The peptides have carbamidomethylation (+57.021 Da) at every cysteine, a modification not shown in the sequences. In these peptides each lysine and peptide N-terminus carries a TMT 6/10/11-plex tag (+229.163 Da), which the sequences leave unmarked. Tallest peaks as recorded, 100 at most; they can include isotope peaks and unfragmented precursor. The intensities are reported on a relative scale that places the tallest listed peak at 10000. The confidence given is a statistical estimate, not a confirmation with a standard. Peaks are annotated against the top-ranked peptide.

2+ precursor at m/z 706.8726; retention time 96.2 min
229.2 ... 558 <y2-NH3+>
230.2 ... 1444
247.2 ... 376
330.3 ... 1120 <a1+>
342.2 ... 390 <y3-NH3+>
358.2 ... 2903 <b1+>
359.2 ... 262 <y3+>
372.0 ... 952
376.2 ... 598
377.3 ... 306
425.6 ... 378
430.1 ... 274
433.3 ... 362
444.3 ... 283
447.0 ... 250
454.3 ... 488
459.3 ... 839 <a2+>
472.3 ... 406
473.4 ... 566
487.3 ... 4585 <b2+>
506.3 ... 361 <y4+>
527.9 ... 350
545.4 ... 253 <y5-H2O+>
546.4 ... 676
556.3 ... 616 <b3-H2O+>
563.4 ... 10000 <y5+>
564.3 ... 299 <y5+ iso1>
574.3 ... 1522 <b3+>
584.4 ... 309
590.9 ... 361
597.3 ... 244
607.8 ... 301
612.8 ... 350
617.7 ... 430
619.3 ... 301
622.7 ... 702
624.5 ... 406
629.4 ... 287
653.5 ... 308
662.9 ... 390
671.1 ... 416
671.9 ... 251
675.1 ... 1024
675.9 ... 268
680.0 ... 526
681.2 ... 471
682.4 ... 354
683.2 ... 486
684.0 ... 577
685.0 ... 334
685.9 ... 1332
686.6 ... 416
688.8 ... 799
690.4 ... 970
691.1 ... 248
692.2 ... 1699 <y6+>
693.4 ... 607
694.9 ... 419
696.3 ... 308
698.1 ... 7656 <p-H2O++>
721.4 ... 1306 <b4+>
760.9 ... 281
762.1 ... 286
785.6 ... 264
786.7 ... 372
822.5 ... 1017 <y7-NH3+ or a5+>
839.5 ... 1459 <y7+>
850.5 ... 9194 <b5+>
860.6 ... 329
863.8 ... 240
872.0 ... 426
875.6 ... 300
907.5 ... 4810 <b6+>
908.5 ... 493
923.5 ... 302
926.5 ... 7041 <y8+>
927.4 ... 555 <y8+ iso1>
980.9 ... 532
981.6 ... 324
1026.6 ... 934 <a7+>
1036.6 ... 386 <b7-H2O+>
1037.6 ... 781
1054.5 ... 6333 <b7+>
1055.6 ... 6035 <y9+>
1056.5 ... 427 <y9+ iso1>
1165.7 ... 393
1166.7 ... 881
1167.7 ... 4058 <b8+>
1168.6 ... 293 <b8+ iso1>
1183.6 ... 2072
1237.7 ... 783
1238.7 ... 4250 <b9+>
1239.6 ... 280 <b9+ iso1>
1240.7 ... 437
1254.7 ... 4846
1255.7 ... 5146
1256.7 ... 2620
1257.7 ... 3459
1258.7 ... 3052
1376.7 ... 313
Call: QESFEGFIAR (prob. 99%)
Modifications: only the fixed ones
Elemental formula: C61[13C]4H98N15[15N]O19
Precursor mass error: +0.6 ppm
Matched intensity: 62%
Protein: Centrosomal protein of 78 kDa (CEP78, Q5JTW2)
Order taken from the database: none

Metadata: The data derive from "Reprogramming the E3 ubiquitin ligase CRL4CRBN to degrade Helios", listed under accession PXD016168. The sample under study is from Homo sapiens. Sample details: run type: fraction series; strain: Jurkat; material: cells; health: T-cell acute lymphoblastic leukemia cell line; time: 4 hours; tmt channels: vehicle (DMSO) x3, ALV1 1 µM, ALV2 1 µM; fraction: 14. Digestion protease: trypsin. MS/MS on Orbitrap Fusion Lumos, fragmentation by CID. Low-resolution MS/MS; allow 0.5 m/z on fragment masses.